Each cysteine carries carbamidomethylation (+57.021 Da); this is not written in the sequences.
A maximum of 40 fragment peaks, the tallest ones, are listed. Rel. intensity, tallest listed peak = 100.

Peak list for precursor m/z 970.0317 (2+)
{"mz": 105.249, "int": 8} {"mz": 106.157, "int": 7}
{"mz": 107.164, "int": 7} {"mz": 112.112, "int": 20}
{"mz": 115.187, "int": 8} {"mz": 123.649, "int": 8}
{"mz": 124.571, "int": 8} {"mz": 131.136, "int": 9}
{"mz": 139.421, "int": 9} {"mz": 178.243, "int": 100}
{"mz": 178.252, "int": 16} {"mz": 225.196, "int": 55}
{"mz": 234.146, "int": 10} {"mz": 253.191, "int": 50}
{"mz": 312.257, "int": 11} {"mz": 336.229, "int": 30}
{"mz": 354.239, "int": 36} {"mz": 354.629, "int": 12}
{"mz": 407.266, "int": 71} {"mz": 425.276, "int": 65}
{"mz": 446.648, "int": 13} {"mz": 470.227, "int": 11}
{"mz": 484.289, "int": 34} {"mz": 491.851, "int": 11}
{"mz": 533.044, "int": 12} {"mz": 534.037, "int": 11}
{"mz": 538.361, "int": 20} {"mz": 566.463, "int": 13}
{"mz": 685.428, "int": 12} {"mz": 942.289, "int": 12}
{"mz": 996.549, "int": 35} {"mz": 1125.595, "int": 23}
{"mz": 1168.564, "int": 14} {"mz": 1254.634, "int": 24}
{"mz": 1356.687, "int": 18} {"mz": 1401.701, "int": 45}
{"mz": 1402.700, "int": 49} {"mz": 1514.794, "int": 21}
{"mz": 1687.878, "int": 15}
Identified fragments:
y2	234.146
y4	484.289
y9	996.549
y10	1125.595
y11	1254.634
y12	1401.701
y13	1514.794
b2	253.191
b3	354.239
b4	425.276
b5	538.361
b6	685.428
b3-H2O	336.229
b4-H2O	407.266
a1	112.112
a2	225.196
y12+i	1402.700
Candidates:
  [Delta:H(2)C(2)]-ILTALFEEGLDNLHISK (high, 90%)
Modified residues: an acetaldehyde adduct on the N-terminus; Theoretical neutral mass: 1938.0462 Da; Explained intensity: 64%; Bond coverage: 9 of 16; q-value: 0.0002; Order taken from the database: I1-L2, G9-L13, H14-I15, S16-K17

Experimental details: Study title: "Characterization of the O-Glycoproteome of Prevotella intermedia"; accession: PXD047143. Sampled organism(s): Prevotella intermedia ATCC 25611 = DSM 20706. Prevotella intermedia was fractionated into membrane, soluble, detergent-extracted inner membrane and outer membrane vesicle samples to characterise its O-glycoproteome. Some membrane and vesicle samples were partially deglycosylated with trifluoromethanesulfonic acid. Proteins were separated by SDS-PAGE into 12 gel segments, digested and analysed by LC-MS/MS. Sample conditions: strain: ATCC 25611. Proteins were digested with trypsin. Acquisition details: instrument Orbitrap Fusion Lumos, fragmentation HCD.